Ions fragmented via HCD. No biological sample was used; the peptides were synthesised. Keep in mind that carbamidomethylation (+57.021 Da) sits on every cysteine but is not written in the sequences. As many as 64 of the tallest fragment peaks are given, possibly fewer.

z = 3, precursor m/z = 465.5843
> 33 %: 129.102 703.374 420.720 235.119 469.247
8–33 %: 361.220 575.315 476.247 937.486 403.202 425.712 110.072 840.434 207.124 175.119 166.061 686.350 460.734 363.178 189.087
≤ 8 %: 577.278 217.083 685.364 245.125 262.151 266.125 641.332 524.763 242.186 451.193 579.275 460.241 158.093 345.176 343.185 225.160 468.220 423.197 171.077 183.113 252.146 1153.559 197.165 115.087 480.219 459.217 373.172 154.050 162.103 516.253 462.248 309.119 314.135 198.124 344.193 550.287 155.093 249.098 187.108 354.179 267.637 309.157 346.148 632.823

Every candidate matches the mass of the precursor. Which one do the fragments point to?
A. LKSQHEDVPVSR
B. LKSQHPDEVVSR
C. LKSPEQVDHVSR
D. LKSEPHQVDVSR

Choose D, LKSEPHQVDVSR. b and y ions with a match: 9 for A, 7 for B, 9 for C and 13 for D.

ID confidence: firm
Labelled peaks: {"y1": 175.119, "y2": 262.151, "y3": 361.220, "y4": 476.247, "y5": 575.315, "y6": 703.374, "y7": 840.434, "y7++": 420.720, "y8": 937.486, "y8++": 469.247, "y10": 1153.559, "y11++": 641.332, "b2": 242.186, "y1-NH3": 158.093, "y2-NH3": 245.125, "y3-NH3": 344.193, "y4-NH3": 459.217, "y6-H2O": 685.364, "y6-NH3": 686.350, "y6-H2O++": 343.185, "y8-H2O++": 460.241, "y8-NH3++": 460.734, "y9-H2O++": 524.763, "y11-NH3++": 632.823, "b2-NH3": 225.160, "int(VS)": 187.108, "int(SE-CO)": 189.087, "int(PH-CO)": 207.124, "int(SE)": 217.083, "int(PH)": 235.119, "int(HQ)": 266.125, "int(SEP)": 314.135, "int(KSE)": 345.176, "int(PHQ)": 363.178, "int(SEPH)": 451.193, "int(PHQV)": 462.248, "int(HQVD)": 480.219, "int(PHQVD)": 577.278, "imm(H)": 110.072}